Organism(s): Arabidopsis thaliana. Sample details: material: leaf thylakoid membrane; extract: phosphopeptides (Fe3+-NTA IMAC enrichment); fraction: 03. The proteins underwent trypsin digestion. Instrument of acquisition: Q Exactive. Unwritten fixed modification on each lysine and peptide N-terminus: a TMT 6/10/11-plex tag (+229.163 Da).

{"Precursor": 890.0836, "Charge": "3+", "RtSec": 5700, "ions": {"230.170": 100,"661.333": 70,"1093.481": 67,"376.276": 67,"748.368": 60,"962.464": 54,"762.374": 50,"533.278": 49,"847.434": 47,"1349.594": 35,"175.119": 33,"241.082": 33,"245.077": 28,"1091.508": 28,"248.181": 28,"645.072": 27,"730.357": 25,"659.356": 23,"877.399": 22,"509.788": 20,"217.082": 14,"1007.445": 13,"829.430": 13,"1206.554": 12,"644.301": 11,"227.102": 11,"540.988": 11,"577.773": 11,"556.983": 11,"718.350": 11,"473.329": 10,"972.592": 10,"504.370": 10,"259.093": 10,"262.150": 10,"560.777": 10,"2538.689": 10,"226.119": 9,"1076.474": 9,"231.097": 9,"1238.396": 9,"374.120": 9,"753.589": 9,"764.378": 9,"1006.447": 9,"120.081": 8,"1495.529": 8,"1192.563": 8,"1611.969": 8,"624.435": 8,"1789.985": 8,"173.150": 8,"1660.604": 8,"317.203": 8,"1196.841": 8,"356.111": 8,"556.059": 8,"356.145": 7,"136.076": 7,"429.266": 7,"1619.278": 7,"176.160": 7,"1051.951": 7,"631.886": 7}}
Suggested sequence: STDQSVDEEELISEDTPQSSSR, 0.50; alternatively STDQSVDEEEIISEDTPQSSSR, 0.50
Peak annotations for the leading candidate:
y1 175.12
int TD 217.08
int PQ 226.12
cleaved tag 230.17
int EE-CO 231.10
int EE-H2O 241.08
int DE 245.08
int EE 259.09
y2 262.15
b1 317.20
int DEE-H2O 356.11
int DEE 374.12
b3 533.28
b4-NH3 644.30
b4 661.33
b5-H2O 730.36
b5 748.37
y7 762.37
b6-H2O 829.43
b6 847.43
y8 877.40
b7 962.46
y9 1006.45
b8 1091.51
y10 1093.48
y11 1206.55
b10 1349.59